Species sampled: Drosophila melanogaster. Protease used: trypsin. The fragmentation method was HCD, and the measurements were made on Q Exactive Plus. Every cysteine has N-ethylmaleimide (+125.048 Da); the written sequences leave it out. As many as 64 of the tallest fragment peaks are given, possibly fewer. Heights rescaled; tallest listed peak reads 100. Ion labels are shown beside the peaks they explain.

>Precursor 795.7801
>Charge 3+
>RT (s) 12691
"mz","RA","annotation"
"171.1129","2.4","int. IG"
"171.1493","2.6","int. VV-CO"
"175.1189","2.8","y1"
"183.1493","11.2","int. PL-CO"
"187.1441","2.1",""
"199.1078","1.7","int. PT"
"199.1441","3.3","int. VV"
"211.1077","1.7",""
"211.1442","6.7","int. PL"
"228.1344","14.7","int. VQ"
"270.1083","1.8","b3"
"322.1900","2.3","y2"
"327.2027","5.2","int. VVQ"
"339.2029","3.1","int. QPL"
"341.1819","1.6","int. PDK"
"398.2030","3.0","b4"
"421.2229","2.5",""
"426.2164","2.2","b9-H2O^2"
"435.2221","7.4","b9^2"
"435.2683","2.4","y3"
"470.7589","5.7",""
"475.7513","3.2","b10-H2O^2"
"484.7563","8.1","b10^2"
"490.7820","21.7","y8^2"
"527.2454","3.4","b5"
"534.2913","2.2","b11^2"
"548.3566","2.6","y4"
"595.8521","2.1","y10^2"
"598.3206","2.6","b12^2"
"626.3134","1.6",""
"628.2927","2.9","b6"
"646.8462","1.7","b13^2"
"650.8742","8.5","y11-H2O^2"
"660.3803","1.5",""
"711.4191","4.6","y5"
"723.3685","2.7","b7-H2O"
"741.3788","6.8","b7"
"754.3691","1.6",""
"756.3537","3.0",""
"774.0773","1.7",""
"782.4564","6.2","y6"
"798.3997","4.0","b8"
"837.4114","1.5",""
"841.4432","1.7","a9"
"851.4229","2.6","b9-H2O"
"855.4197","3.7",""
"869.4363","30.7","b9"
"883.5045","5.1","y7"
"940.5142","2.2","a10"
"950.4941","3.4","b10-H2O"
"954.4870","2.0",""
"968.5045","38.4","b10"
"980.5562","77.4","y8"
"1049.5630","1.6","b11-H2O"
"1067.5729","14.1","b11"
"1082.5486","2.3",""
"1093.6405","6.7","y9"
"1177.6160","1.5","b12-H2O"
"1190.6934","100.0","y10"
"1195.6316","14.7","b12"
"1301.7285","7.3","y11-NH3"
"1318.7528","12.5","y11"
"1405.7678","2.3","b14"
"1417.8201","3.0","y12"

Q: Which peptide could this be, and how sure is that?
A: GPDKETIGAVVQPLPTAYLIFR, confident, 99%

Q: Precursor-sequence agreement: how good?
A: Calculated m/z 795.7774 implies an error of +3.4 ppm.

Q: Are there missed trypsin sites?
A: n = 1; after K4.